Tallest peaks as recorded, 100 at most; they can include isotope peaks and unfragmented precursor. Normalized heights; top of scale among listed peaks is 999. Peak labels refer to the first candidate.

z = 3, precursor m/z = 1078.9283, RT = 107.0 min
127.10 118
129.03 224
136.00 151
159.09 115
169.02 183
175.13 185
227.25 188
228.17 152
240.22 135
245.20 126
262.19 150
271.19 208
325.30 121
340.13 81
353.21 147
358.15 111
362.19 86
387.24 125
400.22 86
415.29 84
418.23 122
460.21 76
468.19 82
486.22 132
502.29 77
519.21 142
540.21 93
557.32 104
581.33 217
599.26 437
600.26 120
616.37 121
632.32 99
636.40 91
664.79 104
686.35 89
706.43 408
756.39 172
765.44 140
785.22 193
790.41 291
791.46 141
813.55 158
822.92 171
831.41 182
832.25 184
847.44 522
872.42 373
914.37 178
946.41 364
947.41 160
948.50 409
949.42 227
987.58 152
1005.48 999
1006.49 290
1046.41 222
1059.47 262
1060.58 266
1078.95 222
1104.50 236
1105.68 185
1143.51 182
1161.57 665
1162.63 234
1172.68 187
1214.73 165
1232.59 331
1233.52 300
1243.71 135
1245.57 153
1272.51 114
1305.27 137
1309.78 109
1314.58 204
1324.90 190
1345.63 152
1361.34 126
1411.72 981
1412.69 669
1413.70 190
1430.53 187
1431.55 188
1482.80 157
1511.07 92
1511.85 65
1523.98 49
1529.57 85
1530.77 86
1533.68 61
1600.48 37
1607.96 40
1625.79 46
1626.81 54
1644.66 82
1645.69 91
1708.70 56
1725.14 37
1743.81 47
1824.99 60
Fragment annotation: 175.13 [y_1] | 387.24 [y_3] | 502.29 [y_4] | 831.41 [y_7] | 946.41 [y_8] | 1059.47 [y_9] | 1172.68 [y_10] | 1243.71 [y_11] | 1314.58 [y_12] | 1411.72 [y_13] | 706.43 [y_13++] | 1625.79 [y_15] | 813.55 [y_15++] | 1482.80 [y_28++] | 271.19 [b_2] | 136.00 [b_2++] | 358.15 [b_3] | 486.22 [b_4] | 557.32 [b_5] | 400.22 [b_7++] | 599.26 [b_11++] | 340.13 [b_3-H2O] | 468.19 [b_4-H2O] | 540.21 [b_5-NH3] | 987.58 [b_19-H2O++] | 756.39 [y_21+++ or y_14++] | 947.41 [y_8 isotope] | 1412.69 [y_13 isotope] | 1626.81 [y_15 isotope]
Ranking:
#1 VK(carb)SQAIEGLVKANDIDVPAALIDSEIDVLR [very likely]
Mods: carbamylation on K2
Formula: C141H240N38O48
Share of listed intensity explained: 33%
Bonds covered: 17 of 29
Stretches of unproven order: V1-K2, I6-E7, G8-K11, A12-I15, D16-V17, S24-I26, V28-L29

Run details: Peptides were produced with trypsin as the protease. Measured on Orbitrap Fusion (HCD). Low-resolution MS/MS; allow 0.5 m/z on fragment masses.